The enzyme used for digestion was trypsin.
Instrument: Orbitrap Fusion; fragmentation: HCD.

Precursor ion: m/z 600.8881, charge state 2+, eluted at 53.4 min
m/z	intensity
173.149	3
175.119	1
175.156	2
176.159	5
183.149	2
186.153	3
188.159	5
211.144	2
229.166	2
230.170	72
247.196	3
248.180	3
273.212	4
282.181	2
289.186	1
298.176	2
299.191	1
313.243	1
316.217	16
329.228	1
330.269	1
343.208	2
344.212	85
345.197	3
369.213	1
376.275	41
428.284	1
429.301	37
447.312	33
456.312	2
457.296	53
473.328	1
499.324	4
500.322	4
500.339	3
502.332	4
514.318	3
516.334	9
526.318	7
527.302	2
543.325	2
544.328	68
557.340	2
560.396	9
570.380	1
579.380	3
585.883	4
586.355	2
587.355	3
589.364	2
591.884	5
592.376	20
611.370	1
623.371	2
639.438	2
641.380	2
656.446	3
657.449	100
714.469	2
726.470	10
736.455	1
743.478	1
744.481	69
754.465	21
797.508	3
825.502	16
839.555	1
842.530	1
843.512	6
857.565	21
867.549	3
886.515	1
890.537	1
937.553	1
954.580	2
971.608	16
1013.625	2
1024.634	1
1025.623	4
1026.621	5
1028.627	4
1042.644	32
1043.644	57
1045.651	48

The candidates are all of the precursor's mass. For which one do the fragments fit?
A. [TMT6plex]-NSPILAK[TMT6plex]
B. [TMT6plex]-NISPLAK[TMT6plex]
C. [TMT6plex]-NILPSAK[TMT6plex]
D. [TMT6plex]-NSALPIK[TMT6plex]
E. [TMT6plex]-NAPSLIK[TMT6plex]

Select B ([TMT6plex]-NISPLAK[TMT6plex]).

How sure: high, 99%
Assignments:
376.275,y(1)
447.312,y(2)
560.396,y(3)
657.449,y(4)
329.228,y(4)^2
744.481,y(5)
857.565,y(6)
344.212,b(1)
457.296,b(2)
544.328,b(3)
641.380,b(4)
754.465,b(5)
825.502,b(6)
639.438,y(4)-H2O
726.470,y(5)-H2O
839.555,y(6)-H2O
526.318,b(3)-H2O
527.302,b(3)-NH3
623.371,b(4)-H2O
736.455,b(5)-H2O
316.217,a(1)
429.301,a(2)
516.334,a(3)
797.508,a(6)
591.884,prec-H2O^2
592.376,prec-NH3^2
183.149,internal PL-CO
211.144,internal PL
282.181,internal PLA
298.176,internal ISP
369.213,internal SPLA
230.170,tag ion